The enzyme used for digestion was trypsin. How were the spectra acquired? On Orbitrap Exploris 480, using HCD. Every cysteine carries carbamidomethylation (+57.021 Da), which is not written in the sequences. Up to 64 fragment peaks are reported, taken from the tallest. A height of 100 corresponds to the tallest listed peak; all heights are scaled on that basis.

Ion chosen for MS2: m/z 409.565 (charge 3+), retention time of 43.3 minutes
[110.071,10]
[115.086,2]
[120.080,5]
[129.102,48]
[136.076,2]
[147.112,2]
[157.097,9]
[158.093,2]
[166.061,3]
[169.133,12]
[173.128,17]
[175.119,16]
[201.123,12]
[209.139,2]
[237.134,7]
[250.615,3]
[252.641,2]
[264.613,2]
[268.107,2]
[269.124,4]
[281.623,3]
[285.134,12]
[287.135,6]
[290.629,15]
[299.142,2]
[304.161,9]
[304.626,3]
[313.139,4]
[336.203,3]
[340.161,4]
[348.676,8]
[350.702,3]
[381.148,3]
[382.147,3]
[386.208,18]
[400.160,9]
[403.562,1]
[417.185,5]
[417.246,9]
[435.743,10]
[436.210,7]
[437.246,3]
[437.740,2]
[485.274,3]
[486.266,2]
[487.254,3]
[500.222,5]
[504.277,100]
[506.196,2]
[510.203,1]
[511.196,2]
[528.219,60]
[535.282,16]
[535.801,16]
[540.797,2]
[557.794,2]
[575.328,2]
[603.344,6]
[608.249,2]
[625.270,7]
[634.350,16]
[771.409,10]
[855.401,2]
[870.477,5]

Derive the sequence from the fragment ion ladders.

The precursor is at m/z 409.565, its charge is 3+, and its neutral mass is 1225.673 Da.

y-ion ladder, read starting at the C-terminus, from H2O plus a proton (19.018):
y1 175.119: +156.101 = R
y? 436.210: +261.091 = a gap that may be C(+57.02) + T, or M(+15.99) + N (this step gives no order)
y? 535.282: +99.072 = V
y? 634.350: +99.068 = V
y? 771.409: +137.059 = H
y? 870.477: +99.068 = V
Beyond the last y ion, up to the whole peptide (MH+): 356.20 = residues not identified by this step

Together the steps give <gap 356.20>VHVV<gap 261.091>R, with each open stretch written as its mass.

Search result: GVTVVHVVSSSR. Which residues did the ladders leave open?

Gap 356.20 -> GVTV (356.206)
Gap 261.091 -> SSS (261.096)
Total: 1225.678 Da calculated, 1225.673 Da from the precursor.

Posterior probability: 99%
Labelled peaks:
ion	m/z
imm. H	110.071
a2	129.102
b2	157.097
y1-NH3	158.093
y1	175.119
int. VVH	336.203
y7^2	386.208
precursor-H2O^3	403.562
y8^2	435.743
y4	436.210
int. TVVH	437.246
y9^2	485.274
y5	535.282
y10^2	535.801
b6-H2O	575.328
y6	634.350
y7	771.409
y8	870.477
Probably mixed in: FHDQPVSIER (3+, m/z 409.87): b2 285.134, y2 304.161, b3 400.160, y3 417.246, y4 504.277, b4 528.219, y5 603.344, b5 625.270